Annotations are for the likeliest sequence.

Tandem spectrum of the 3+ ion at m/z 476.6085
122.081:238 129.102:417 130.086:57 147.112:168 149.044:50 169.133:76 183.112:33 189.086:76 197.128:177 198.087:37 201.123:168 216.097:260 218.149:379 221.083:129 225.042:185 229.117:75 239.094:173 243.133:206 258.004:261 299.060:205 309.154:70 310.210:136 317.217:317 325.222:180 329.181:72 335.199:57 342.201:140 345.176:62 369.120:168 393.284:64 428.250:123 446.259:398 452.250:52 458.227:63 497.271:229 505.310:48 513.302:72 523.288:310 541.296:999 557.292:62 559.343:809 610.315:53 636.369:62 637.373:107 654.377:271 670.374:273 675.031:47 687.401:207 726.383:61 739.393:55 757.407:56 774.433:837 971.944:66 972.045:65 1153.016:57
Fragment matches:
147.112: y1+
218.149: y2+
317.217: y3+
446.259: y4+
559.343: y5+
687.401: y6+
774.433: y7+
345.176: b3+
541.296: b5+
654.377: b6+
129.102: y1-H2O+
130.086: y1-NH3+
201.123: y2-NH3+
428.250: y4-H2O+
670.374: y6-NH3+
335.199: y6-H2O++
757.407: y7-NH3+
523.288: b5-H2O+
636.369: b6-H2O+
189.086: a2+
513.302: a5+
169.133: int(PV-CO)
197.128: int(PV)
198.087: int(SQ-H2O)
216.097: int(SQ)
229.117: int(EV)
243.133: int(IE)
310.210: int(PVI)
325.222: int(KPV)
329.181: int(ISQ)
342.201: int(IEV)
Suggested sequence: DTKPVISQIEVAK
Chance of being right: 0.99
Modified residues: none
Molecular formula: C63H110N16O21
Calculated mass: 1426.8031 Da
Backbone bonds with an ion: 9 of 12
Residues whose order the peaks leave open: D1-K3, P4-V5

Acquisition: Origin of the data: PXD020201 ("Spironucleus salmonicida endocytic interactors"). The sample under study is from Spironucleus salmonicida. Recorded for this sample: extract: native anti-HA co-immunoprecipitation eluate. The protease used was trypsin. Measurements were performed with Orbitrap Fusion Lumos as the instrument.